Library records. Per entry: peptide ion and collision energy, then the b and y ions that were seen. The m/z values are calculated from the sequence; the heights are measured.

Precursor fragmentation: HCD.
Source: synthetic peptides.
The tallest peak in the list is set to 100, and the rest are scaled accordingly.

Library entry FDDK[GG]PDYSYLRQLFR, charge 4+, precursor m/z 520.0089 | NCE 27
- mz 175.119 intens 3 <y1>
- mz 263.103 intens 14 <b2>
- mz 310.637 intens 10 <b4++>
- mz 322.187 intens 1 <y2>
- mz 332.531 intens 1 <y7+++>
- mz 359.164 intens 5 <b5++>
- mz 360.219 intens 2 <y5++>
- mz 361.542 intens 2 <y8+++>
- mz 378.130 intens 8 <b3>
- mz 415.896 intens 5 <y9+++>
- mz 416.677 intens 5 <b6++>
- mz 416.761 intens 12 <y6++>
- mz 486.589 intens 54 <y11+++>
- mz 498.209 intens 3 <b7++>
- mz 498.293 intens 38 <y7++>
- mz 541.809 intens 100 <y8++>
- mz 563.330 intens 2 <y4>
- mz 567.302 intens 13 <y12+++>
- mz 605.644 intens 10 <y13+++>
- mz 620.267 intens 29 <b4>
- mz 623.341 intens 79 <y9++>
- mz 643.987 intens 11 <y14+++>
- mz 680.854 intens 62 <y10++>
- mz 729.380 intens 100 <y11++>
- mz 832.347 intens 8 <b6>
- mz 850.449 intens 1 <y12++>
- mz 995.411 intens 2 <b7>

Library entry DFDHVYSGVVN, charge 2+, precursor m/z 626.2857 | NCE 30
- mz 133.061 intens 100 <y1>
- mz 232.129 intens 28 <y2>
- mz 263.103 intens 2 <b2>
- mz 461.190 intens 2 <b8++>
- mz 515.188 intens 14 <b4>
- mz 614.257 intens 24 <b5>
- mz 777.320 intens 14 <b6>
- mz 864.352 intens 5 <b7>
- mz 921.374 intens 26 <b8>
- mz 1020.442 intens 46 <b9>
- mz 1119.510 intens 13 <b10>

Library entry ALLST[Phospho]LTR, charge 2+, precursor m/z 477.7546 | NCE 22
- mz 175.119 intens 3 <y1>
- mz 185.128 intens 57 <b2>
- mz 276.167 intens 8 <y2>
- mz 298.213 intens 17 <b3>
- mz 385.245 intens 4 <b4>
- mz 385.694 intens 71 <y6++>
- mz 389.251 intens 5 <y3>
- mz 442.236 intens 16 <y7++>
- mz 570.265 intens 5 <y4>
- mz 657.297 intens 54 <y5>
- mz 770.381 intens 100 <y6>
- mz 883.465 intens 1 <y7>

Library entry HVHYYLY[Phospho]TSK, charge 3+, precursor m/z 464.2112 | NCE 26
- mz 147.113 intens 25 <y1>
- mz 187.600 intens 4 <b3++>
- mz 234.145 intens 5 <y2>
- mz 237.135 intens 11 <b2>
- mz 269.132 intens 20 <b4++>
- mz 335.193 intens 15 <y3>
- mz 346.157 intens 7 <y5++>
- mz 350.664 intens 33 <b5++>
- mz 374.194 intens 52 <b3>
- mz 407.206 intens 15 <b6++>
- mz 528.721 intens 22 <b7++>
- mz 537.257 intens 44 <b4>
- mz 578.222 intens 72 <y4>
- mz 627.284 intens 13 <y9++>
- mz 691.306 intens 100 <y5>
- mz 700.320 intens 29 <b5>
- mz 813.404 intens 11 <b6>
- mz 854.370 intens 43 <y6>
- mz 1017.433 intens 7 <y7>

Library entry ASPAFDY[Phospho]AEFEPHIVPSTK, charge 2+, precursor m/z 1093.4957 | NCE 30
- mz 147.113 intens 3 <y1>
- mz 248.160 intens 6 <y2>
- mz 256.129 intens 4 <b3>
- mz 327.166 intens 10 <b4>
- mz 335.193 intens 6 <y3>
- mz 432.245 intens 100 <y4>
- mz 531.314 intens 35 <y5>
- mz 781.457 intens 4 <y7>
- mz 878.509 intens 55 <y8>
- mz 930.416 intens 6 <y15++>
- mz 1007.552 intens 13 <y9>
- mz 1014.461 intens 54 <y17++>
- mz 1032.371 intens 4 <b9>
- mz 1154.620 intens 16 <y10>
- mz 1179.439 intens 4 <b10>
- mz 1283.663 intens 15 <y11>
- mz 1354.700 intens 11 <y12>
- mz 1597.730 intens 5 <y13>
- mz 1712.757 intens 4 <y14>

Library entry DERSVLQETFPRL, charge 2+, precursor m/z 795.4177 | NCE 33
- mz 132.102 intens 19 <y1>
- mz 245.077 intens 36 <b2>
- mz 288.203 intens 3 <y2>
- mz 350.685 intens 2 <b6++>
- mz 385.256 intens 29 <y3>
- mz 401.178 intens 21 <b3>
- mz 414.714 intens 6 <b7++>
- mz 479.235 intens 4 <b8++>
- mz 488.210 intens 8 <b4>
- mz 502.282 intens 2 <y8++>
- mz 532.324 intens 13 <y4>
- mz 587.278 intens 11 <b5>
- mz 633.372 intens 34 <y5>
- mz 673.383 intens 29 <y11++>
- mz 700.362 intens 15 <b6>
- mz 729.870 intens 11 <b12++>
- mz 737.904 intens 100 <y12++>
- mz 762.414 intens 14 <y6>

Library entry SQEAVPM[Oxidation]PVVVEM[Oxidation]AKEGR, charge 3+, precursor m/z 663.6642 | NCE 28
- mz 175.119 intens 4 <y1>
- mz 216.098 intens 27 <b2>
- mz 232.140 intens 1 <y2>
- mz 345.140 intens 13 <b3>
- mz 416.178 intens 18 <b4>
- mz 515.246 intens 8 <b5>
- mz 615.829 intens 13 <y11++>
- mz 689.347 intens 4 <y12++>
- mz 707.350 intens 1 <y6>
- mz 737.873 intens 100 <y13++>
- mz 787.407 intens 14 <y14++>
- mz 822.926 intens 5 <y15++>
- mz 836.393 intens 1 <y7>
- mz 887.447 intens 10 <y16++>
- mz 935.461 intens 6 <y8>
- mz 1034.530 intens 5 <y9>
- mz 1230.651 intens 16 <y11>

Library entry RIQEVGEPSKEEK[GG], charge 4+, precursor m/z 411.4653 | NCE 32
- mz 199.629 intens 2 <b3++>
- mz 261.156 intens 9 <y1>
- mz 264.150 intens 3 <b4++>
- mz 270.192 intens 20 <b2>
- mz 390.198 intens 3 <y2>
- mz 398.251 intens 37 <b3>
- mz 416.214 intens 49 <y6++>
- mz 519.241 intens 2 <y3>
- mz 527.294 intens 100 <b4>
- mz 626.362 intens 8 <b5>
- mz 647.336 intens 5 <y4>
- mz 683.383 intens 16 <b6>
- mz 734.368 intens 14 <y5>
- mz 812.426 intens 3 <b7>
- mz 831.421 intens 18 <y6>

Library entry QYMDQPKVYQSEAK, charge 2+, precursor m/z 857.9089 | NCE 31
- mz 147.113 intens 21 <y1>
- mz 218.150 intens 42 <y2>
- mz 292.129 intens 39 <b2>
- mz 347.193 intens 3 <y3>
- mz 423.170 intens 6 <b3>
- mz 434.225 intens 21 <y4>
- mz 525.285 intens 6 <y9++>
- mz 538.197 intens 18 <b4>
- mz 562.283 intens 12 <y5>
- mz 646.828 intens 15 <y11++>
- mz 666.255 intens 12 <b5>
- mz 712.348 intens 36 <y12++>
- mz 725.346 intens 45 <y6>
- mz 793.880 intens 18 <y13++>
- mz 824.415 intens 21 <y7>
- mz 952.510 intens 6 <y8>
- mz 990.471 intens 6 <b8>
- mz 1049.563 intens 100 <y9>
- mz 1177.621 intens 15 <y10>
- mz 1292.648 intens 24 <y11>
- mz 1423.689 intens 27 <y12>
- mz 1497.668 intens 6 <b12>

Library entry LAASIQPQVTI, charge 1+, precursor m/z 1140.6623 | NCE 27
- mz 256.166 intens 1 <b3>
- mz 343.198 intens 5 <b4>
- mz 456.282 intens 6 <b5>
- mz 460.277 intens 1 <y4>
- mz 557.329 intens 100 <y5>
- mz 584.340 intens 19 <b6>
- mz 681.393 intens 2 <b7>
- mz 685.388 intens 14 <y6>
- mz 798.472 intens 1 <y7>
- mz 809.452 intens 5 <b8>
- mz 908.520 intens 18 <b9>
- mz 956.541 intens 2 <y9>
- mz 1009.568 intens 5 <b10>